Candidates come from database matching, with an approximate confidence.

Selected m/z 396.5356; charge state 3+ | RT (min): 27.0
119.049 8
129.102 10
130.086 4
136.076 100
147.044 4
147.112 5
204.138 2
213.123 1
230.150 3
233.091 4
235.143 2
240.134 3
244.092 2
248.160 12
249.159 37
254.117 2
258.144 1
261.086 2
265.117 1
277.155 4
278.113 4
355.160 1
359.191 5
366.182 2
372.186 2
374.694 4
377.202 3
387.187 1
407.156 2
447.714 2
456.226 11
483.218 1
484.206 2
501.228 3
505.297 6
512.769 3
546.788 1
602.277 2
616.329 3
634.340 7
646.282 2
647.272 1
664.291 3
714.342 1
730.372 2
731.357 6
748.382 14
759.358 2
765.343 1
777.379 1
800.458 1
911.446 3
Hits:
#1 YLYNEKETK | 99%
Elemental formula: C54H82N12O18; Calculated monoisotopic mass: 1186.5870 Da; Mass error: -1.7 ppm; Bond coverage: 8 of 8; From protein: Polyprenol dehydrogenase (DHRSX, Q8N5I4); Organism: Homo sapiens; Observed mass: 1186.585 Da
Ion assignments: Imm-Y at 136.076 | a2 at 249.159 | y6 at 748.382 | y2 at 248.160 | y7^2 at 456.226 | y1-H2O at 129.102 | y5 at 634.340 | y6-NH3 at 731.357 | y4 at 505.297 | y3-H2O at 359.191 | y1 at 147.112 | b2 at 277.155 | y1-NH3 at 130.086 | int YN at 278.113 | y6^2 at 374.694 | int NEKE at 501.228 | int EK-H2O at 240.134 | y7 at 911.446 | y5-H2O at 616.329 | y8^2 at 512.769 | y2-H2O at 230.150 | y3 at 377.202 | int NE at 244.092 | y7-NH3^2 at 447.714 | y6-NH3^2 at 366.182 | y6-H2O at 730.372 | int YNE at 407.156 | int NEK at 372.186 | int EKE at 387.187 | int EK at 258.144

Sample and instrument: Taxon: Homo sapiens. The technique used to fragment the peptides was HCD.